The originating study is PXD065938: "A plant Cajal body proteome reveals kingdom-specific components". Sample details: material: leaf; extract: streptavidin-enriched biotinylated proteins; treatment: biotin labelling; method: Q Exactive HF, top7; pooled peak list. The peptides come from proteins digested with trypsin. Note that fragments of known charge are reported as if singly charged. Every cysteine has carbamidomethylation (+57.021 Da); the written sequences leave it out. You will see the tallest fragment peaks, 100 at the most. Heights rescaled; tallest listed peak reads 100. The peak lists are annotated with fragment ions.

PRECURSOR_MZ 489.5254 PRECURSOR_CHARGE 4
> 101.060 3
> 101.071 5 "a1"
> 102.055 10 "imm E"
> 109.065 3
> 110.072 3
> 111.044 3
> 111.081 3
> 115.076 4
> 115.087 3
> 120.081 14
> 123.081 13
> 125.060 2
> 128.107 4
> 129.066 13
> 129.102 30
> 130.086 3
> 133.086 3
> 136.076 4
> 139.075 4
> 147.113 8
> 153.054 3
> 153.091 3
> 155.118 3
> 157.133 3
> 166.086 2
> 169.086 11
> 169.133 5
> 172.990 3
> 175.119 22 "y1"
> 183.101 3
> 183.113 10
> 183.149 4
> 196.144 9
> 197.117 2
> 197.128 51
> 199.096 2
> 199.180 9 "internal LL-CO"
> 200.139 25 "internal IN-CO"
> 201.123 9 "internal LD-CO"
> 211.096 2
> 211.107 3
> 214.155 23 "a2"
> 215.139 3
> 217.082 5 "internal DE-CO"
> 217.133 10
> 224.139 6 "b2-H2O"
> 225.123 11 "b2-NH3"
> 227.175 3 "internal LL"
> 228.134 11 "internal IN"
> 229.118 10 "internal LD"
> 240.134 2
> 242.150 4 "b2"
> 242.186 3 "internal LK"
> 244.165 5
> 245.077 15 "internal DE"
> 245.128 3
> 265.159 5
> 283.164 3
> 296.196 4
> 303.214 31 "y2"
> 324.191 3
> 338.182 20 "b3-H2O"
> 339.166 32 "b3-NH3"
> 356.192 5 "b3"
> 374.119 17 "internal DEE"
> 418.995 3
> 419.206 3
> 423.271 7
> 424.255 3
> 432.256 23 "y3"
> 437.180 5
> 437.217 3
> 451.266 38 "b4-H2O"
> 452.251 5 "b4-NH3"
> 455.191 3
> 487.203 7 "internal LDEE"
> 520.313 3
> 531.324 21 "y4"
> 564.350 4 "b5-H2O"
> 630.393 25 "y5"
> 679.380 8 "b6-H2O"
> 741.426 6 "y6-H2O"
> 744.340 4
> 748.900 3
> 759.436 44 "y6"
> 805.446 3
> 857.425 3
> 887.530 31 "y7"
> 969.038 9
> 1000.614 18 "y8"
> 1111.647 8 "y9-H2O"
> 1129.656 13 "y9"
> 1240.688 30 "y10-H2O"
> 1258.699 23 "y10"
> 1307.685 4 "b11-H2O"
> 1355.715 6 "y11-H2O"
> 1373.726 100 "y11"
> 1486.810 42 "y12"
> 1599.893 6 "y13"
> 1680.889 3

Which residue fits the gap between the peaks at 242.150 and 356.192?
Gap 114.042: asparagine (N), residue mass 114.043.

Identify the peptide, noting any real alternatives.
QINLLDEELKEVVEKR (prob. 99%)

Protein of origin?
Proton pump-interactor 1-like isoform X1 (LOC104210171, A0A1U7USU9, Nicotiana sylvestris), residues 280 to 295; it is shared, with other genes numbering 2.